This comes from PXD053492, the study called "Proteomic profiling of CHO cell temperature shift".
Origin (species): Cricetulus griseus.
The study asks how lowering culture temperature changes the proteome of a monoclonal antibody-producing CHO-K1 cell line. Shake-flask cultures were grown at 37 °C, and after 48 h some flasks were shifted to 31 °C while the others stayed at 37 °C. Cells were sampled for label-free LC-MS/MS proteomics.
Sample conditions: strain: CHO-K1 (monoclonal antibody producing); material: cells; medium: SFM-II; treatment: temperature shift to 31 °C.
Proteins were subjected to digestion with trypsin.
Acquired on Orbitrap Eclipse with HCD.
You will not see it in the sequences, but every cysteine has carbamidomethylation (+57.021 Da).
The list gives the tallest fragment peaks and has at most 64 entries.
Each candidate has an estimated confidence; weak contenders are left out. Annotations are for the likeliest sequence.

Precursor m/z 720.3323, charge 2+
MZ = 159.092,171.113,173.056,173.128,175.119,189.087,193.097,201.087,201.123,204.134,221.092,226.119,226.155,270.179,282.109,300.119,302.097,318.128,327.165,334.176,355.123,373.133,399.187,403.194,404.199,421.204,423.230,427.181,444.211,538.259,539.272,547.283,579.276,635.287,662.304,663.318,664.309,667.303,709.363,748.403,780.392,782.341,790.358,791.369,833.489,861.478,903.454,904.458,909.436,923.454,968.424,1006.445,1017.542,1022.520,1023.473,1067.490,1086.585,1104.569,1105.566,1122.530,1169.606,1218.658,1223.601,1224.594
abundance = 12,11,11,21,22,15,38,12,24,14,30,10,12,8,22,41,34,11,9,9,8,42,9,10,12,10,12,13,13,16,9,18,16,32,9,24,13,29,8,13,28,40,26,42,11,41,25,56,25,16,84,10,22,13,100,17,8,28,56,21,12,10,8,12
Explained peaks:
ion	m/z
y1 +R	175.119
y3 +TF	423.230
y4 +D	538.259
y5 +E	667.303
y6 +I	780.392
y7 +E	909.436
y8 +N	1023.473
y9 +V	1122.530
y10 +T	1223.601
b3 +DTT	318.128
y8-17	1006.445
b3-18	300.119
b4-18	399.187
a2	189.087
TVNE internal	444.211
Shortlist:
1. DTTVNEIEDTFR | 99%
Molecular formula: C60H94N16O25; Calculated monoisotopic mass: 1438.6576 Da; Explained intensity: 26%; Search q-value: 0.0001; Organism: Cricetulus griseus; Observed mass: 1438.650 Da; Stretches of unproven order: D1-T2, T10-F11
Probably co-isolated: AVVFVVDSATFQR, 2+, precursor 719.89. Ions: b2 171.113, b3 270.179, y6 709.363, y8 923.454, y9 1022.520